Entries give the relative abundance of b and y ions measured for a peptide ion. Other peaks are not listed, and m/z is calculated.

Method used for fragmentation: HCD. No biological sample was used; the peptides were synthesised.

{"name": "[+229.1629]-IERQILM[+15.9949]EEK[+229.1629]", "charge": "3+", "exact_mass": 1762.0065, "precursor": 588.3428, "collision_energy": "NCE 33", "m_z": [314.703, 343.254, 376.276, 378.732, 391.202, 435.274, 447.744, 472.297, 491.816, 505.318, 565.334, 628.398, 629.855, 634.361, 646.366, 694.376, 710.887, 781.396, 894.480], "height": [44, 22, 73, 28, 18, 28, 14, 23, 56, 85, 21, 17, 27, 100, 13, 26, 15, 42, 12], "label": ["b3^2", "b1", "y1", "b4^2", "y4^2", "b5^2", "y5^2", "b2", "b6^2", "y2", "b7^2", "b3", "b8^2", "y3", "y8^2", "b9^2", "y9^2", "y4", "y5"]}

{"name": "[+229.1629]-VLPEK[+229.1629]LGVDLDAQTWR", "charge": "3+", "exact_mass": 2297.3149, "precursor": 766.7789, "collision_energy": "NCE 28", "m_z": [175.119, 329.239, 361.198, 442.323, 445.230, 462.246, 513.342, 569.884, 598.394, 647.929, 661.342, 668.418, 705.442, 761.984, 776.369, 815.959, 819.498, 855.016, 889.453, 919.045, 929.007, 969.569, 985.549, 1004.480, 1062.609, 1160.569], "height": [16, 31, 3, 34, 5, 2, 17, 22, 13, 23, 66, 8, 82, 6, 4, 20, 100, 8, 23, 10, 28, 7, 19, 7, 5, 6], "label": ["y1", "b1", "y2", "b2", "y7^2", "y3", "b5^2", "b6^2", "b7^2", "b8^2", "y5", "b4", "b9^2", "b10^2", "y6", "y12^2", "b11^2", "b12^2", "y7", "b13^2", "y14^2", "b14^2", "y15^2", "y8", "b15^2", "y10"]}

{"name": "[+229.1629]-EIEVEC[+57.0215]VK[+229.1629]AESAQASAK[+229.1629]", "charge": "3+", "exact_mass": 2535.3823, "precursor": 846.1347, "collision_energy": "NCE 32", "m_z": [359.213, 376.276, 447.313, 472.297, 534.345, 601.339, 605.382, 700.408, 723.407, 724.927, 733.441, 758.926, 774.461, 804.478, 823.447, 829.450, 854.477, 866.963, 891.510, 902.482, 918.998, 966.511, 968.532, 989.481, 1002.030, 1020.552, 1033.054, 1045.546, 1081.064, 1088.550, 1089.596, 1091.589, 1448.847], "height": [56, 43, 26, 29, 52, 43, 44, 27, 76, 35, 39, 41, 14, 25, 100, 30, 42, 40, 56, 45, 28, 53, 43, 14, 43, 28, 41, 26, 22, 10, 57, 34, 5], "label": ["b1", "y1", "y2", "b2", "y3", "b3", "y4", "b4", "b8^2", "y10^2", "y5", "b9^2", "y11^2", "y6", "b10^2", "b5", "y12^2", "b11^2", "y7", "b12^2", "y13^2", "b13^2", "y14^2", "b6", "b14^2", "y8", "y15^2", "b15^2", "b16^2", "b7", "y16^2", "y9", "y10"]}

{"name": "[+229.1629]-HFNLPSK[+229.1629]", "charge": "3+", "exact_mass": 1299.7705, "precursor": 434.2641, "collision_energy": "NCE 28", "m_z": [257.652, 280.684, 314.674, 337.226, 367.229, 371.216, 376.276, 463.308, 514.298, 560.361, 628.340, 673.445, 741.424], "height": [5, 42, 100, 2, 15, 13, 12, 34, 9, 84, 36, 3, 12], "label": ["b2^2", "y3^2", "b3^2", "y4^2", "b1", "b4^2", "y1", "y2", "b2", "y3", "b3", "y4", "b4"]}

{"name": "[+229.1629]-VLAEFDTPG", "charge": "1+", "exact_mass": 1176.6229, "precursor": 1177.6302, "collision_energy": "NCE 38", "m_z": [173.092, 274.140, 329.239, 442.323, 513.360, 642.402, 789.471, 904.498, 1005.545], "height": [9, 2, 100, 75, 53, 48, 8, 40, 2], "label": ["y2", "y3", "b1", "b2", "b3", "b4", "b5", "b6", "b7"]}

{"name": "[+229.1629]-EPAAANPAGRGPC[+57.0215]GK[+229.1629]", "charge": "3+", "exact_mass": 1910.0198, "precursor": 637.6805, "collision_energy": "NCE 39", "m_z": [345.694, 359.213, 374.205, 376.276, 433.297, 452.255, 456.266, 480.766, 516.285, 527.303, 564.811, 582.820, 593.328, 598.340, 611.331, 621.832, 657.351, 669.377, 690.381, 692.870, 728.388, 747.402, 776.914, 783.420, 951.510, 960.525, 1128.615, 1242.657], "height": [7, 92, 5, 5, 9, 2, 3, 2, 1, 7, 16, 18, 5, 12, 3, 6, 8, 12, 11, 9, 6, 21, 100, 20, 1, 1, 3, 1], "label": ["y4^2", "b1", "y5^2", "y1", "y2", "y6^2", "b2", "y7^2", "y8^2", "b3", "y9^2", "b10^2", "y3", "b4", "b11^2", "y10^2", "y11^2", "b5", "y4", "y12^2", "y13^2", "y5", "y14^2", "b6", "b8", "y7", "y9", "y10"]}

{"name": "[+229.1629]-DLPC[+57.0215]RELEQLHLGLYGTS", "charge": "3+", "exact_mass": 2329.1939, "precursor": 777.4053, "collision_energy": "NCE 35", "m_z": [106.050, 207.098, 264.119, 345.197, 427.182, 436.237, 458.281, 500.758, 540.266, 557.300, 621.821, 685.850, 742.392, 810.922, 867.464, 895.975, 952.517, 1088.573, 1242.635, 1370.694, 1483.778], "height": [2, 8, 2, 15, 2, 4, 8, 2, 1, 4, 21, 75, 100, 31, 5, 10, 4, 1, 1, 2, 4], "label": ["y1", "y2", "y3", "b1", "y4", "b5^2", "b2", "b6^2", "y5", "b7^2", "b8^2", "b9^2", "b10^2", "b11^2", "b12^2", "b13^2", "b14^2", "y10", "b8", "b9", "b10"]}

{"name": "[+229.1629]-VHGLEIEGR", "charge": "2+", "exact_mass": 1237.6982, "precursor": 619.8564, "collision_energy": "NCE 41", "m_z": [175.119, 232.140, 318.705, 329.239, 361.183, 383.226, 455.741, 466.298, 474.267, 523.319, 603.310, 716.394, 765.446, 773.415, 910.474, 1007.572], "height": [100, 45, 8, 28, 8, 17, 5, 11, 17, 20, 5, 6, 23, 28, 29, 3], "label": ["y1", "y2", "b4^2", "b1", "y3", "b5^2", "y8^2", "b2", "y4", "b3", "y5", "y6", "b5", "y7", "y8", "b7"]}

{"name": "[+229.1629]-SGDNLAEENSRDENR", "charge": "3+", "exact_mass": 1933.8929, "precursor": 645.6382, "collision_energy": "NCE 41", "m_z": [175.119, 289.162, 317.202, 345.170, 374.224, 388.686, 418.204, 445.707, 489.251, 510.229, 533.231, 574.750, 603.294, 610.269, 666.811, 701.842, 716.378, 723.832, 759.355, 781.346, 787.415, 809.856, 823.876, 880.898, 890.407, 916.457, 1045.500], "height": [30, 40, 6, 2, 5, 4, 34, 17, 48, 17, 14, 2, 100, 5, 4, 4, 30, 31, 24, 2, 21, 14, 10, 15, 13, 13, 5], "label": ["y1", "y2", "b1", "y5^2", "b2", "y6^2", "y3", "y7^2", "b3", "y8^2", "y4", "y9^2", "b4", "y10^2", "y11^2", "b11^2", "b5", "y12^2", "b12^2", "y13^2", "b6", "y14^2", "b13^2", "b14^2", "y7", "b7", "b8"]}